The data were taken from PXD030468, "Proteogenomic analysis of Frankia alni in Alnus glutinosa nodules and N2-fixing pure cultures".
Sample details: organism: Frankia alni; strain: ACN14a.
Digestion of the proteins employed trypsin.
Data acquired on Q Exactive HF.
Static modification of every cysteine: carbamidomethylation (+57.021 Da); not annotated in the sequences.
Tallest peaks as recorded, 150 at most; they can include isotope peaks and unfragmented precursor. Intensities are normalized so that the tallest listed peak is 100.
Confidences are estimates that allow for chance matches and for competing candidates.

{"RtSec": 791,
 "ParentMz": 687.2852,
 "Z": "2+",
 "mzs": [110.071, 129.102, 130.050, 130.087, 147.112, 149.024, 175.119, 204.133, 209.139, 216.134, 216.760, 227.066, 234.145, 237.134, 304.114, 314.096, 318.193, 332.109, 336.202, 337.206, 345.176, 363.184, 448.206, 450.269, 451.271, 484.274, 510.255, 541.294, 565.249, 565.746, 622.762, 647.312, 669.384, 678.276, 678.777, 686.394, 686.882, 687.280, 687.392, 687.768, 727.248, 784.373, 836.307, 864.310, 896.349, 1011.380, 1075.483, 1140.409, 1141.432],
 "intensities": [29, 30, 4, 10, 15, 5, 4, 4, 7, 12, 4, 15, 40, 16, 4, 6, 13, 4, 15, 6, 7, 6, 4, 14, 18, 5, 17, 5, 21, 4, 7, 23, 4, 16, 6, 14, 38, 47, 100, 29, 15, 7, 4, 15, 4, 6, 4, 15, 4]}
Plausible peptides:
#1 (+42.01)-SDSEEHHFESK (99%)
Formula: C57H80N16O24
Mass error: +2.0 ppm
Share of listed intensity explained: 53%
Bond coverage: 9 of 10
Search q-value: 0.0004
Order taken from the database: none
Peaks accounted for: 110.071 imm(H); 129.102 y(1)-H2O; 130.050 b(1); 130.087 y(1)-NH3; 147.112 y(1); 216.134 y(2)-H2O; 227.066 b(2)-H2O; 234.145 y(2); 304.114 a(3); 314.096 b(3)-H2O; 332.109 b(3); 345.176 y(3)-H2O; 363.184 y(3); 448.206 y(7)-H2O++; 510.255 y(4); 565.249 y(9)++; 565.746 y(9)++ iso1; 622.762 y(10)++; 647.312 y(5); 678.276 prec-H2O++; 678.777 prec-H2O++ iso1; 687.280 prec++; 727.248 b(6); 784.373 y(6); 864.310 b(7); 1011.380 b(8)